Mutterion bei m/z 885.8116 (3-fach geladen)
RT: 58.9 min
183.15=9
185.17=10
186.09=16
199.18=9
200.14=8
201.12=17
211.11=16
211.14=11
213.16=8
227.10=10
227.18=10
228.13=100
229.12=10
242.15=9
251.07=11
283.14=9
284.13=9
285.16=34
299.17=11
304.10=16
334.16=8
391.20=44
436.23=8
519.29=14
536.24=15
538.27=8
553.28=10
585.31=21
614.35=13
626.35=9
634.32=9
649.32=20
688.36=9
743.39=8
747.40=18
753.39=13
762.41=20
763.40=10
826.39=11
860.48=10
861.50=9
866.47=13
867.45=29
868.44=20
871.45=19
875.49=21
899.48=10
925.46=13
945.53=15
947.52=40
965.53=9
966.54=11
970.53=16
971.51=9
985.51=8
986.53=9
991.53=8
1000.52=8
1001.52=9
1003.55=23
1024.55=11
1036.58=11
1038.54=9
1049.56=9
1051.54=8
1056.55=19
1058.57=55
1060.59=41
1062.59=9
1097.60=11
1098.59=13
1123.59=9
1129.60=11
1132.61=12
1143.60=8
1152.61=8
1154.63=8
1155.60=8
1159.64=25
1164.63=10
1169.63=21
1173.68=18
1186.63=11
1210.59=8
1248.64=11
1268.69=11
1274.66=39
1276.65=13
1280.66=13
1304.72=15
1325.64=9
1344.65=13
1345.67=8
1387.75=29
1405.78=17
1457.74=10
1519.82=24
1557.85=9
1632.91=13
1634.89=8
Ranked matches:
1. LGKSEVEQVQAVIDGVQLLIEMEK: 0.99
PTMs: none
Calculated mass: 2654.4201 Da
Matched intensity: 32%
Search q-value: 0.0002
Precursor neutral mass: 2654.413 Da
Order taken from the database: L1-V6, G15-V16, E21-K24
Peak assignments: {"285.16": "internal GVQ", "299.17": "internal VQA", "436.23": "b8²⁺", "536.24": "y4", "585.31": "b11²⁺", "614.35": "b6", "649.32": "y5", "743.39": "b7", "762.41": "y6", "871.45": "b8", "875.49": "y7", "947.52": "b18²⁺", "970.53": "b9", "986.53": "y8-NH3", "1003.55": "y8", "1060.59": "b20²⁺", "1098.59": "b10", "1152.61": "b11-NH3", "1159.64": "y10", "1169.63": "b11", "1268.69": "b12", "1274.66": "y11", "1387.75": "y12", "1557.85": "y14", "1634.89": "b16-H2O"}

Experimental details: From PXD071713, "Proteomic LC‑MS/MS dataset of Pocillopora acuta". Sample from Pocillopora acuta. Recorded for this sample: material: whole larvae (pool of 10); time: stage 4 settler. Digestion: trypsin. Instrument = Q Exactive HF; fragmentation = HCD.